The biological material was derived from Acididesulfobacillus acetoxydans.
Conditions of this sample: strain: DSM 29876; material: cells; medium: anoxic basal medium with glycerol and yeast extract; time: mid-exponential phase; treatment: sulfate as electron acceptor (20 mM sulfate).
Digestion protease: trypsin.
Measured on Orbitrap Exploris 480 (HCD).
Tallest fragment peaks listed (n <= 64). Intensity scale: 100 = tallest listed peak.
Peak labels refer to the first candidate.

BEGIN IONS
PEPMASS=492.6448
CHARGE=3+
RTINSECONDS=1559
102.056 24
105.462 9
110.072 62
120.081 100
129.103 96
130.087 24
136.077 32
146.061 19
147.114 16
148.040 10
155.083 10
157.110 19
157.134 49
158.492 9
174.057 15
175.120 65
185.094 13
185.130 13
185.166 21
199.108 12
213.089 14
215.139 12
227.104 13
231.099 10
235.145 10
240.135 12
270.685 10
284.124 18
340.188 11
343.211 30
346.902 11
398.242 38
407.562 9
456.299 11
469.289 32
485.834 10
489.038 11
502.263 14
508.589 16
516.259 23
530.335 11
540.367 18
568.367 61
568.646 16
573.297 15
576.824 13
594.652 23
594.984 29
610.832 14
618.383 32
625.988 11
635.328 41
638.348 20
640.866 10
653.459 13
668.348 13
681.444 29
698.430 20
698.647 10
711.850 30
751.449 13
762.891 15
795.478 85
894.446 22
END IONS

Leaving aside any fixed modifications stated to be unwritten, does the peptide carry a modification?
Modifications to report: none.

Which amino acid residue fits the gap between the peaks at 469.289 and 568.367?
Between the peaks lies a gap of 99.078, matching valine (V), for which the residue mass is 99.068.

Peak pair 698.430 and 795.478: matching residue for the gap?
The gap equals 97.048 and corresponds to proline (P), which has a residue mass of 97.053.

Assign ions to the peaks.
175.12,y(1)
343.21,y(3)
456.30,y(4)
698.43,y(6)
795.48,y(7)
398.24,y(7)++
469.29,b(4)
235.15,b(4)++
568.37,b(5)
681.44,b(6)
157.11,y(1)-H2O
540.37,a(5)
340.19,internal-LPE
102.06,E immonium

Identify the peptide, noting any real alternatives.
LRAQVLPELIPAR
Posterior probability: 99%
Competing matches: none close